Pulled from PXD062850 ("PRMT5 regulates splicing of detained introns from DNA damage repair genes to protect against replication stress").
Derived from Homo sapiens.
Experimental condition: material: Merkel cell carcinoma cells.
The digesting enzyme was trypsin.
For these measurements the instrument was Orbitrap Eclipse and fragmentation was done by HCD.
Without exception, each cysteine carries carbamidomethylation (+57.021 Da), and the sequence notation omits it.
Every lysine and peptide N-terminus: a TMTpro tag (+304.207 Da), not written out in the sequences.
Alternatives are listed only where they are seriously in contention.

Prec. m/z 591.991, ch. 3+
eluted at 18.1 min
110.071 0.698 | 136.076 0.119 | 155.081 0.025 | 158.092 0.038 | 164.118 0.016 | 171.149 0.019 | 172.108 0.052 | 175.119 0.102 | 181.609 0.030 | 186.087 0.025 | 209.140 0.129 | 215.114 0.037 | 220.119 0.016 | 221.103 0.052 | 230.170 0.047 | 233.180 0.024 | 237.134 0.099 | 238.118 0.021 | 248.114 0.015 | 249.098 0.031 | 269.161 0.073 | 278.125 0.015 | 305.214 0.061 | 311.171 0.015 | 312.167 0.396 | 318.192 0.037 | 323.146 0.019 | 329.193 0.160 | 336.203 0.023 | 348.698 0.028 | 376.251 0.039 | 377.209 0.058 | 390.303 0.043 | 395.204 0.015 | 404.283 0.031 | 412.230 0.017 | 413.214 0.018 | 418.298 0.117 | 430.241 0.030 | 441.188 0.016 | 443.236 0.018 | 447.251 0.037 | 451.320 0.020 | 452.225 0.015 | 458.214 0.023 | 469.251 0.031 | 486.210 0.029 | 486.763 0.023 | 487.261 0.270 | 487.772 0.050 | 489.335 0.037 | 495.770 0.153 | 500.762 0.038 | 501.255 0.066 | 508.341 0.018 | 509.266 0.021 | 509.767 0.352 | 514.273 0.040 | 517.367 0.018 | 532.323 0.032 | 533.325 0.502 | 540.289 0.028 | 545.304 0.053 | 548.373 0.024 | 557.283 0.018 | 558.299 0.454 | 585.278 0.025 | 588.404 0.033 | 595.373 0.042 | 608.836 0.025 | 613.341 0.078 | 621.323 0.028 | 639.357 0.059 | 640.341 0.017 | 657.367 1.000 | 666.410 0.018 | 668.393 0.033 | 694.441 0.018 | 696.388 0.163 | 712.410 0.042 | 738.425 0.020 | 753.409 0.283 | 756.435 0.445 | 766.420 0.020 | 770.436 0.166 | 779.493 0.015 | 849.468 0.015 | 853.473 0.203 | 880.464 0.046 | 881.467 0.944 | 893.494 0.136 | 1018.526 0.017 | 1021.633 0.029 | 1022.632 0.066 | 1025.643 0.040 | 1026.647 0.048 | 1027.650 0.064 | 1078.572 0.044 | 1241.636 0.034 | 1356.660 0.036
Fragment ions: {"175.12": "y1", "329.19": "y3", "430.24": "y4", "487.26": "y5", "558.30": "y6", "657.37": "y7", "756.44": "y8", "893.49": "y9", "447.25": "y9²⁺", "1078.57": "y11", "1241.64": "y12", "621.32": "y12²⁺", "1356.66": "y13", "418.30": "b1", "533.33": "b2", "696.39": "b3", "753.41": "b4", "881.47": "b5", "1018.53": "b6", "509.77": "b6²⁺", "608.84": "b8²⁺", "158.09": "y1-NH3", "215.11": "y2-NH3", "312.17": "y3-NH3", "412.23": "y4-H2O", "413.21": "y4-NH3", "469.25": "y5-H2O", "540.29": "y6-H2O", "639.36": "y7-H2O", "640.34": "y7-NH3", "738.43": "y8-H2O", "500.76": "b6-H2O²⁺", "501.26": "b6-NH3²⁺", "390.30": "a1", "668.39": "a3", "853.47": "a5", "155.08": "int(PG)", "186.09": "int(GQ)", "209.14": "int(HV-CO)", "237.13": "int(HV)", "323.15": "int(GQH)", "336.20": "int(HVV)", "486.21": "int(YGQH)", "110.07": "imm. H", "136.08": "imm. Y", "305.21": "tag ion"}
Peptide call: LDYGQHVVAGTPGR (0.99)
PTMs: only the fixed ones | Molecular formula: C72[13C]7H125N21[15N]2O23 | Calculated mass: 1772.9494 Da | Backbone bonds with an ion: 12 of 13 | Source protein: Eukaryotic initiation factor 4A-III (EIF4A3, P38919) | Species: Homo sapiens | Measured neutral mass: 1772.951 Da | Order taken from the database: P12-G13